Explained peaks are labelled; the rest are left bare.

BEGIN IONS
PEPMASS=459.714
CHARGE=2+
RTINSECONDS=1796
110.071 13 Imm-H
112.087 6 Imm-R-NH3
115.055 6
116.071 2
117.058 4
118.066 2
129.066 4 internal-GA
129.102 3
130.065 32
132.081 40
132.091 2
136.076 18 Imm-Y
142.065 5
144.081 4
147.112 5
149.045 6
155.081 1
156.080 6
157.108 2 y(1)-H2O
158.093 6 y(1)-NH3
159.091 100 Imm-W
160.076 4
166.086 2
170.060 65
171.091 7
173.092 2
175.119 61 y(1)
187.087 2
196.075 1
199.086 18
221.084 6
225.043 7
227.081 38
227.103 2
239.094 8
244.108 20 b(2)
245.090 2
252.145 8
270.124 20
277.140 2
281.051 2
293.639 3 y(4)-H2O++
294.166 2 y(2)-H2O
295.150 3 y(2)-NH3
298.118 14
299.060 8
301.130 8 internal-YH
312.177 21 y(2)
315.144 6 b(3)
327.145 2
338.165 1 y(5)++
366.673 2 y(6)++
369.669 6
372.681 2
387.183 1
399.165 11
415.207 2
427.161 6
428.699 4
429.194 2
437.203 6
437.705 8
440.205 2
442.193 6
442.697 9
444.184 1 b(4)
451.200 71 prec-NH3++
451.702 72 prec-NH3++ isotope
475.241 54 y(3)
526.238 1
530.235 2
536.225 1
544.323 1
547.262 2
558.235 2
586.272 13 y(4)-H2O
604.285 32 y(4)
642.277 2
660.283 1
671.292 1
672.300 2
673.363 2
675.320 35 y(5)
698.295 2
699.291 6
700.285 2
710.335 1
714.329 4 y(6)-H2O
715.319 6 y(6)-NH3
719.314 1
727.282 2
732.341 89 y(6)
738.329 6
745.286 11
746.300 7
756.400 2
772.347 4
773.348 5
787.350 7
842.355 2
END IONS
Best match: WGAEYHR (99%)
Mods: none
Formula: C42H55N13O11
Matched intensity: 58%
Bonds covered: 6 of 6
Precursor neutral mass: 917.413 Da

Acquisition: The biological source of the sample is Homo sapiens. MS/MS fragmentation: HCD.